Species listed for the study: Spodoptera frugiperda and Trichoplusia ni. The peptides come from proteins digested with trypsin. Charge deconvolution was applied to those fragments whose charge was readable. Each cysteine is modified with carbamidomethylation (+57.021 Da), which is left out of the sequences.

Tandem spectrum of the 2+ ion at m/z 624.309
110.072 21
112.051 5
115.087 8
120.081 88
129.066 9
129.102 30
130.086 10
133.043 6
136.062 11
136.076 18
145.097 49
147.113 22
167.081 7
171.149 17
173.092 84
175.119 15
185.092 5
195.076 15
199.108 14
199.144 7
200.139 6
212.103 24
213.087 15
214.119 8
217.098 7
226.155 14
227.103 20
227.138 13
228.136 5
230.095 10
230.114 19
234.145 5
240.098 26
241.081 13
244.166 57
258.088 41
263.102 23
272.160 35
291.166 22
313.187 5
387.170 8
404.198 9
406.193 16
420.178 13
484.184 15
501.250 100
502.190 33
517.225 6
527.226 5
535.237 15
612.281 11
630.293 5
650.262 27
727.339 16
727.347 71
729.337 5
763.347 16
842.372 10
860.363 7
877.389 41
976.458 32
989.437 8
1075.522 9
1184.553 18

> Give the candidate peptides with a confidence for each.
TAVVNIDEDGSK
Conf.: 99%

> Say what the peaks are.
b2 at 173.09; a3 at 244.17; a2 at 145.10; y8 at 877.39; b3 at 272.16; y9 at 976.46; y1-H2O at 129.10; y6 at 650.26; y3 at 291.17; y1 at 147.11; y7 at 763.35; y4 at 406.19; y5 at 535.24; y1-NH3 at 130.09; y10 at 1075.52; y8-NH3 at 860.36; y5-H2O at 517.23; VVN internal at 313.19; y2 at 234.15

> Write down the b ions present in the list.
b2 and b3.

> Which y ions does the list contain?
y1, y2, y3, y4, y5, y6, y7, y8, y9 and y10.

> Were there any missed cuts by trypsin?
None were missed.

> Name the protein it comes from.
Proteasome-associated protein ECM29 homolog isoform X1 (LOC118282409, A0A9R0DLS0, Spodoptera frugiperda), residues 563 to 574; the same sequence is also encoded elsewhere (other genes: 1).